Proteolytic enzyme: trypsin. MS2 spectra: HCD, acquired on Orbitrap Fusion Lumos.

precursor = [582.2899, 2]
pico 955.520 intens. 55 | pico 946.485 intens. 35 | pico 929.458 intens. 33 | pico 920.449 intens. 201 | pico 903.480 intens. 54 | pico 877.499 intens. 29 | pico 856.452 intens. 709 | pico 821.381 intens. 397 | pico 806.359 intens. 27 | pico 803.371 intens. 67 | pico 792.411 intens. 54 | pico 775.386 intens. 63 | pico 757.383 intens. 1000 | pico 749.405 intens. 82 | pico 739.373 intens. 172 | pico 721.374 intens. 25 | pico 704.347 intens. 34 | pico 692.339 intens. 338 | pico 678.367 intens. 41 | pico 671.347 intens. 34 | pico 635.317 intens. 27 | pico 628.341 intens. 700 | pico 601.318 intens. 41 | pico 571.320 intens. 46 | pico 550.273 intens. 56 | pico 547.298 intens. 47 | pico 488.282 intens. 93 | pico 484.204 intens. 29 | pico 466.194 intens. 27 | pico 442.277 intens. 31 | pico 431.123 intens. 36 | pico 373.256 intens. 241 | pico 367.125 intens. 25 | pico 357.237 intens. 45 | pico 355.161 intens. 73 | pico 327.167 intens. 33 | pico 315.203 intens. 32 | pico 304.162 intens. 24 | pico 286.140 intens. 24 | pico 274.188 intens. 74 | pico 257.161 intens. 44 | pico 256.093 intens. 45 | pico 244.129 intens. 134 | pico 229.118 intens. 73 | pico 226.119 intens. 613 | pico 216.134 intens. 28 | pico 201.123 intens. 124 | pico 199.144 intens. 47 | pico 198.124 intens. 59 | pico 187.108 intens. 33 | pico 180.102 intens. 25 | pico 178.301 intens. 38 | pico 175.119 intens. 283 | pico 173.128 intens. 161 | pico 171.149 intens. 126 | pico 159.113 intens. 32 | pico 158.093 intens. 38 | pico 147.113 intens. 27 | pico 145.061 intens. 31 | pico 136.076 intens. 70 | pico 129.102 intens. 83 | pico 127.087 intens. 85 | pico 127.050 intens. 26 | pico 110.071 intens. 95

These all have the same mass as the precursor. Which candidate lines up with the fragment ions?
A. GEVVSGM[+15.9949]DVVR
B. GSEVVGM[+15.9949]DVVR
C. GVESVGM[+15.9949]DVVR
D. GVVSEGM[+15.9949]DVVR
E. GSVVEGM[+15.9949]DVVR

Best fit: E

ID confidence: 99%
Peak assignments:
mz,ion
127.050,b2-18
145.061,b2
158.093,y1-17
175.119,y1
216.134,a3
226.119,b3-18
244.129,b3
257.161,y2-17
274.188,y2
286.140,internal-VEG
373.256,y3
488.282,y4
571.320,y5-64
628.341,y6-64
635.317,y5
692.339,y6
757.383,y7-64
803.371,y7-18
821.381,y7
856.452,y8-64
920.449,y8
955.520,y9-64